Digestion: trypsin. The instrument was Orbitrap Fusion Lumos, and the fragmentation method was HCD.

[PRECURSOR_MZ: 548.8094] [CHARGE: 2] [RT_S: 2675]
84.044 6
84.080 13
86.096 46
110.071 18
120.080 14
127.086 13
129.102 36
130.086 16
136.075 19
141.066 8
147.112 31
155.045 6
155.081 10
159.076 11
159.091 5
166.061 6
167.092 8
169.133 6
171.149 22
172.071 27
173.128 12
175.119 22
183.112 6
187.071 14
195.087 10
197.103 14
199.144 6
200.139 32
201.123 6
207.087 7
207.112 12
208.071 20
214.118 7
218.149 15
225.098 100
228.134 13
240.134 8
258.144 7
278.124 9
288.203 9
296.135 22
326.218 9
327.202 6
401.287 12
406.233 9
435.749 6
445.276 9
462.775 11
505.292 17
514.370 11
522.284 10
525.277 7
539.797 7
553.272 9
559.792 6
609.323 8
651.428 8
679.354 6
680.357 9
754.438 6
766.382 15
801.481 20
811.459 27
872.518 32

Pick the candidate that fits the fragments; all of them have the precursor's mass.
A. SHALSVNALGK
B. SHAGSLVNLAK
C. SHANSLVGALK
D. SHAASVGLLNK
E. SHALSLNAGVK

B
Ion matches (b and y): 6 for A, 10 for B, 7 for C, 7 for D and 7 for E.

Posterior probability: 0.99
Peak assignments: 147.112 -> y1, 218.149 -> y2, 445.276 -> y4, 801.481 -> y8, 872.518 -> y9, 505.292 -> y10²⁺, 225.098 -> b2, 296.135 -> b3, 553.272 -> b6, 766.382 -> b8, 129.102 -> y1-H2O, 130.086 -> y1-NH3, 200.139 -> y2-H2O, 201.123 -> y2-NH3, 207.087 -> b2-H2O, 278.124 -> b3-H2O, 197.103 -> a2, 525.277 -> a6, 539.797 -> p-H2O²⁺, 214.118 -> VN internal, 228.134 -> NL internal, 240.134 -> GSL-H2O internal, 258.144 -> GSL internal, 327.202 -> LVN internal, 84.080 -> imm(K-NH3), 86.096 -> imm(L/I), 110.071 -> imm(H)